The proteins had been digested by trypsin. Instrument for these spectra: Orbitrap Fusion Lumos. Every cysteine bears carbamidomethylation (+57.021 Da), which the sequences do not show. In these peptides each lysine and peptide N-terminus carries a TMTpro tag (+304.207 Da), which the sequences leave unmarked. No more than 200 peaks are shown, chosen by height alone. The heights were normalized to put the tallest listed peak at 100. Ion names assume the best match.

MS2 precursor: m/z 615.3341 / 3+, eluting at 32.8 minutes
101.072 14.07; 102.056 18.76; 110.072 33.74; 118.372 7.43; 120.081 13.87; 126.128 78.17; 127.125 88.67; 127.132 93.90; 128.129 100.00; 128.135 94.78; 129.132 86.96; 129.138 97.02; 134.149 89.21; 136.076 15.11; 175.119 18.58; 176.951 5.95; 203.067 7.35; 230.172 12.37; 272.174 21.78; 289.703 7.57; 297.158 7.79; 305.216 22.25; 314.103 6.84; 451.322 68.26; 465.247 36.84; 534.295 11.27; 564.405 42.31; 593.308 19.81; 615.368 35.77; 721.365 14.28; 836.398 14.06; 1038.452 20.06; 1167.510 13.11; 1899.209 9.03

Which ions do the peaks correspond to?
451.322 y1 +K, 564.405 y2 +L, 465.247 b1 +C, 593.308 b2 +Q, 721.365 b3 +Q, 836.398 b4 +D, 1038.452 b6 +SD, 203.067 DS internal, 101.072 imm(Q), 102.056 imm(E), 305.216 cleaved tag, 126.128 reporter, 127.125 reporter, 127.132 reporter, 128.129 reporter, 128.135 reporter, 129.132 reporter, 129.138 reporter, 134.149 reporter

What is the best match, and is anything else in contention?
1. CQQDSDELLK | near certain